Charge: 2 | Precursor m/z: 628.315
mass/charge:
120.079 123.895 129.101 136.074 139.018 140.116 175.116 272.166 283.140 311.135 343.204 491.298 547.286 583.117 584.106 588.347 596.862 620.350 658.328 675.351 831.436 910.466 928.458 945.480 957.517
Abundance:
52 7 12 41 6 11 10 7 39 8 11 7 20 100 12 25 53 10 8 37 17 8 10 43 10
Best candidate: FYNGVQGFAPR (confidence 99%)
Elemental formula: C59H82N16O15; Cleavages seen: 7 of 10; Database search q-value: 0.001; Precursor neutral mass: 1254.615 Da; Residues the ladder does not order: F1-Y2, G4-V5, G7-F8
Explained peaks: immonium F at 120.08; immonium Y at 136.07; y1 at 175.12; y2 at 272.17; a2 at 283.14; b2 at 311.14; y3 at 343.20; y5 at 547.29; y6-NH3 at 658.33; y6 at 675.35; y8 at 831.44; y9-NH3 at 928.46; y9 at 945.48

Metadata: The sample: organism: Nicotiana benthamiana. Cleaved with trypsin. Tandem mass spectra were obtained on Orbitrap Exploris 480 by means of HCD fragmentation.